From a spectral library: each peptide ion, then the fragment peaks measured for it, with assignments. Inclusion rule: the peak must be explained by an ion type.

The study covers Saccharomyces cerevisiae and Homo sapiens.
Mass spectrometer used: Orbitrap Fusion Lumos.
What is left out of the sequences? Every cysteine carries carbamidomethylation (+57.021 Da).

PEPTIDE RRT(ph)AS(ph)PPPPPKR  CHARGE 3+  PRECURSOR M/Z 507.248
157.11	2	b2^2+
167.12	3	int. PP-CO
175.12	16	y1
195.11	5	int. PP
198.63	3	b3-H3PO4^2+
234.15	6	b4-H3PO4^2+
247.62	13	b3^2+
249.16	2	y4^2+
283.14	3	b4^2+
297.69	12	y5^2+
317.65	100	b5-H3PO4^2+
323.21	3	int. PPK
346.22	26	y6^2+
366.17	11	b6-H3PO4^2+
366.63	4	b5^2+
394.74	43	y7^2+
400.27	3	y3
414.70	8	b7-H3PO4^2+
420.26	3	int. PPPK
463.69	3	b7^2+
464.77	5	y9-H3PO4^2+
474.59	74	precursor-H3PO4^3+
497.32	20	y4
517.31	3	int. PPPPK
577.35	3	y5-NH3
594.37	58	y5
634.28	62	b5-H3PO4
691.43	38	y6
732.26	3	b5
788.48	66	y7
857.50	3	y8-H3PO4
928.54	3	y9-H3PO4
Est. probability: 0.99